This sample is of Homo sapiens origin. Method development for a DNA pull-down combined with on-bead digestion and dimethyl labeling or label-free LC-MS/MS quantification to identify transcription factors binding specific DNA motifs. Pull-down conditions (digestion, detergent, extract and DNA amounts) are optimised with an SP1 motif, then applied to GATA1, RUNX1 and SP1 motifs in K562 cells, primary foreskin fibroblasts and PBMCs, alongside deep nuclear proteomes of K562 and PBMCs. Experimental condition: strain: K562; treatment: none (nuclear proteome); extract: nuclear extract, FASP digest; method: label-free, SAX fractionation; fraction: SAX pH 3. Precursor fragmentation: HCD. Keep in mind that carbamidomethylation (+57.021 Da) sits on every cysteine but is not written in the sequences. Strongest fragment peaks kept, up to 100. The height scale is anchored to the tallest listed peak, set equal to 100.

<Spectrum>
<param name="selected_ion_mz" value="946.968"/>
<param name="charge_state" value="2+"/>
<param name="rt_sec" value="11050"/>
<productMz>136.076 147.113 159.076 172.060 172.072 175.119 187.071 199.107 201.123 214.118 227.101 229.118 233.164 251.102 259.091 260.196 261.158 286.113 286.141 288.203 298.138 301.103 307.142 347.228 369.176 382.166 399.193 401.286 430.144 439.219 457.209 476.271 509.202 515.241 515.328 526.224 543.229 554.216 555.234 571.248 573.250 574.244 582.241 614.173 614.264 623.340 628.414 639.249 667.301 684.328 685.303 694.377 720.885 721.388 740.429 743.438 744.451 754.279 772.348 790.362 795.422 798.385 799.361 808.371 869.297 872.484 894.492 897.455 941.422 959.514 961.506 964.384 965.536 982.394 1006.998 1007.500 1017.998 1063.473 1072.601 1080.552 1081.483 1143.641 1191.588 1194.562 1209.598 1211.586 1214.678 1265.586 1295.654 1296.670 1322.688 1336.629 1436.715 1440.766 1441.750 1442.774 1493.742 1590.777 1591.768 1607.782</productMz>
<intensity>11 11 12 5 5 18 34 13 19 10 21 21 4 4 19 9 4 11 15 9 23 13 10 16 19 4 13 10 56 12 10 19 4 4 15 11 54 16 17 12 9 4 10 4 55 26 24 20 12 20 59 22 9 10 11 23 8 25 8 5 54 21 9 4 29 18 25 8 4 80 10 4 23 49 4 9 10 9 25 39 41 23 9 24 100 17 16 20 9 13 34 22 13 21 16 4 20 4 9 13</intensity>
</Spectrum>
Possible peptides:
* DAVNGNIEDAVTAFESIK, confident, 99%
Calculated mass: 1891.9163 Da; Intensity explained: 37%; Backbone bonds with an ion: 16 of 17; Order not fixed by the main ion series: D1-A2
Ions assigned:
147.113 → y1 +K
260.196 → y2 +I
347.228 → y3 +S
476.271 → y4 +E
623.340 → y5 +F
694.377 → y6 +A
795.422 → y7 +T
894.492 → y8 +V
965.536 → y9 +A
1080.552 → y10 +D
1209.598 → y11 +E
1322.688 → y12 +I
1436.715 → y13 +N
1493.742 → y14 +G
1607.782 → y15 +N
187.071 → b2 +DA
286.141 → b3 +V
457.209 → b5 +NG
571.248 → b6 +N
684.328 → b7 +I
1191.588 → y11-H2O
1590.777 → y15-NH3
382.166 → b4-H2O
554.216 → b6-NH3
667.301 → b7-NH3
982.394 → b10-NH3
1081.483 → b11-NH3
159.076 → a2
286.113 → internal-NGN